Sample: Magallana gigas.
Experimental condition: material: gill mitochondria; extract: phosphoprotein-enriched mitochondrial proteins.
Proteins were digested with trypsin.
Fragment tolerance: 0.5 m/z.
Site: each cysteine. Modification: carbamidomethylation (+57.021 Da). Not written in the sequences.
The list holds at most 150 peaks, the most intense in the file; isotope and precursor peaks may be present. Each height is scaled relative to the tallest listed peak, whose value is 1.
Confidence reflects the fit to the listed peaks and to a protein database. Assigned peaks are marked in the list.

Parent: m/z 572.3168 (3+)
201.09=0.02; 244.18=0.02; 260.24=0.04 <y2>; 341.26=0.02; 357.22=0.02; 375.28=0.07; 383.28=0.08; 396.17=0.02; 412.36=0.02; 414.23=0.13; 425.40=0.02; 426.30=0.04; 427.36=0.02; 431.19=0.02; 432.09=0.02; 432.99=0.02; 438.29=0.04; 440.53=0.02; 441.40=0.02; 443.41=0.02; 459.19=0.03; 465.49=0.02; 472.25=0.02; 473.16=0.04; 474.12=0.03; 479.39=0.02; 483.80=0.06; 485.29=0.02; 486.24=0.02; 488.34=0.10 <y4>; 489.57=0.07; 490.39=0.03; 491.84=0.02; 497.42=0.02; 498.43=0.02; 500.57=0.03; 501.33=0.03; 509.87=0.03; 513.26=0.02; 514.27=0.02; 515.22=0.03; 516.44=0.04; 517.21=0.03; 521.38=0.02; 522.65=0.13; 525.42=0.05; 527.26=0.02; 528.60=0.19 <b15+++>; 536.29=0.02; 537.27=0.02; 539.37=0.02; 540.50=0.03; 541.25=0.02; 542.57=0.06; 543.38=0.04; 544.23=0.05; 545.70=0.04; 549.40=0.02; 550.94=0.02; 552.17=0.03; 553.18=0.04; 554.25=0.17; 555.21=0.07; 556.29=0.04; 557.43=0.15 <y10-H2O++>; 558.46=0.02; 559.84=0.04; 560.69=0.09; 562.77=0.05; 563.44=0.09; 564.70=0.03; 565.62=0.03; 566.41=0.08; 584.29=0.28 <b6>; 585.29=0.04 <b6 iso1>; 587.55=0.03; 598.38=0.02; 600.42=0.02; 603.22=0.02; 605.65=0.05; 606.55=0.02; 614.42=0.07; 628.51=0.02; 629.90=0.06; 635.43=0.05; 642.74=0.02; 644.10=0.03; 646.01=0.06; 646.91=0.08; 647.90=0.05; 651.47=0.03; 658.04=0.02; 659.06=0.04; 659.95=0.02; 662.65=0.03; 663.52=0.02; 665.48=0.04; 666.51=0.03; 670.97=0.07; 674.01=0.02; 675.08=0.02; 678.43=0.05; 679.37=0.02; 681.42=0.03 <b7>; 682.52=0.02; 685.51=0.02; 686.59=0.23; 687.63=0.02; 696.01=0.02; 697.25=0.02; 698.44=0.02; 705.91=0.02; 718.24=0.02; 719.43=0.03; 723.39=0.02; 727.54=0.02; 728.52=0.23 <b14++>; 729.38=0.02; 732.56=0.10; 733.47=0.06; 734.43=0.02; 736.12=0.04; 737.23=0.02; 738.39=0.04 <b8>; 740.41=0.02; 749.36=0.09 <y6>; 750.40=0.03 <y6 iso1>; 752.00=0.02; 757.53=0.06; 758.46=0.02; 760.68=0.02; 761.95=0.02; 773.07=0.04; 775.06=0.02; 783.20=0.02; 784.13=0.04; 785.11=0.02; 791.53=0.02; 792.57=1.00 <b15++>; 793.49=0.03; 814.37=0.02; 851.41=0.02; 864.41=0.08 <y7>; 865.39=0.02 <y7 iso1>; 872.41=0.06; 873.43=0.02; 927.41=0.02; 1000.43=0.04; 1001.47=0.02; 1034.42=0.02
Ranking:
  GLKEGVPGLDNFLDKL | 0.99
Modifications: none | Monoisotopic mass: 1713.9301 Da | Precursor mass error: -0.9 ppm | Backbone bonds with an ion: 8 of 15 | Neutral mass: 1713.929 Da